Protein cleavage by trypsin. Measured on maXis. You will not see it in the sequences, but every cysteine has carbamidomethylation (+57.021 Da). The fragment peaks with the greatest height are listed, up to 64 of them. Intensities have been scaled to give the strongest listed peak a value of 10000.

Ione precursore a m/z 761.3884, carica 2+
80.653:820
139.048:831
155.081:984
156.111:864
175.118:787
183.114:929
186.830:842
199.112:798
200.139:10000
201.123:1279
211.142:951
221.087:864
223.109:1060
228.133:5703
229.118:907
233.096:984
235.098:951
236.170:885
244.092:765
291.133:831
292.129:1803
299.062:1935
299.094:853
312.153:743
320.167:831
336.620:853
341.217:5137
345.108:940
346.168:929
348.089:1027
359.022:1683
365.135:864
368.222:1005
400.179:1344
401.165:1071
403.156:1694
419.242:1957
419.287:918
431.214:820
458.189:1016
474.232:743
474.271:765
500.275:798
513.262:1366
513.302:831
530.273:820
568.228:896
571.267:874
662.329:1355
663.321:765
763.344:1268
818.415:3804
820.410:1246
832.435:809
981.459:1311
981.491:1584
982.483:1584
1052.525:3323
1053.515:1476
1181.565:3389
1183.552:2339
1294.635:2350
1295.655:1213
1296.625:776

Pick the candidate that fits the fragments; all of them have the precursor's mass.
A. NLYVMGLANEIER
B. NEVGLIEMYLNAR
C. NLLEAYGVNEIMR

C.

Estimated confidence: very strong
Labelled peaks: 175.118 y1, 419.242 y3, 662.329 y5, 818.415 y7, 981.491 y8, 1052.525 y9, 1181.565 y10, 1294.635 y11, 228.133 b2, 341.217 b3, 530.273 y4-H2O, 200.139 a2, 244.092 internal NE, 292.129 internal AYG, 400.179 internal GVNE